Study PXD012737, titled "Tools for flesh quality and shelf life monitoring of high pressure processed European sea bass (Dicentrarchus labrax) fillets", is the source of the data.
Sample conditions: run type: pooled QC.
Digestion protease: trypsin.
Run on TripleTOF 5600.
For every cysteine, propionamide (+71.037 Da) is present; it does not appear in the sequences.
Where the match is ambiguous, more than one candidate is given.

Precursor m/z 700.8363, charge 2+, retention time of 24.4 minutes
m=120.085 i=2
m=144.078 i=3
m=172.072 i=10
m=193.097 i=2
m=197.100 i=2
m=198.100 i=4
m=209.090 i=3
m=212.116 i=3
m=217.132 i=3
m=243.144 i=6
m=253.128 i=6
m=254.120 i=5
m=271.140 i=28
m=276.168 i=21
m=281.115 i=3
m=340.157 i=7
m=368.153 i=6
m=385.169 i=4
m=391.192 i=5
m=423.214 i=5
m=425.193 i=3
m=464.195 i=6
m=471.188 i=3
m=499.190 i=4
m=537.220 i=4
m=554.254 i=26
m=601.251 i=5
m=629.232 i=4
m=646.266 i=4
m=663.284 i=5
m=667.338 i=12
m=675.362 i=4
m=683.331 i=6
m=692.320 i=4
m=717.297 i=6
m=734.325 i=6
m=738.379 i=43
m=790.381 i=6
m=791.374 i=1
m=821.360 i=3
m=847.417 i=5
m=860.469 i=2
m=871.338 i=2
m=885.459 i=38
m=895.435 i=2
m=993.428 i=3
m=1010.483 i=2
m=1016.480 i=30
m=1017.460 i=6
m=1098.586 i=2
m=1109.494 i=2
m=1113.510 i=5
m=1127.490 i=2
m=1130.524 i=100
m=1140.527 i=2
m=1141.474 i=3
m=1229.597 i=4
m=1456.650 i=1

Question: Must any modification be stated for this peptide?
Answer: No reportable modification.

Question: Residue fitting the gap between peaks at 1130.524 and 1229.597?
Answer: The gap amounts to 99.073; the matching residue is valine (V) at residue mass 99.068.

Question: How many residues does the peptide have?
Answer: Peptide length = 12 residues.

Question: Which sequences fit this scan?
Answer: NGVNMFAIYDTR
Match confidence: 99%

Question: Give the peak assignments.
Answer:
* 144.078 = a2
* 172.072 = b2
* 243.144 = a3
* 253.128 = b3-H2O
* 271.140 = b3
* 276.168 = y2
* 368.153 = b4-NH3
* 391.192 = y3
* 464.195 = internal-NMFA
* 499.190 = b5-NH3
* 537.220 = y4-NH3
* 554.254 = y4
* 646.266 = b6-NH3
* 663.284 = b6
* 667.338 = y5
* 692.320 = p-NH3++
* 717.297 = b7-NH3
* 734.325 = b7
* 738.379 = y6
* 847.417 = b8
* 885.459 = y7
* 1010.483 = b9
* 1016.480 = y8
* 1113.510 = y9-NH3
* 1130.524 = y9
* 1229.597 = y10

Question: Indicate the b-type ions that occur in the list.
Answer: b2, b3, b6, b7, b8 and b9.

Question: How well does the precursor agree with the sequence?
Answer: Calc. m/z 700.8350, error +1.9 ppm.

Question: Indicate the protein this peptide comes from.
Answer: C1q domain-containing protein (LOC127368400, A0A8P4KRU9), residues 139 to 150.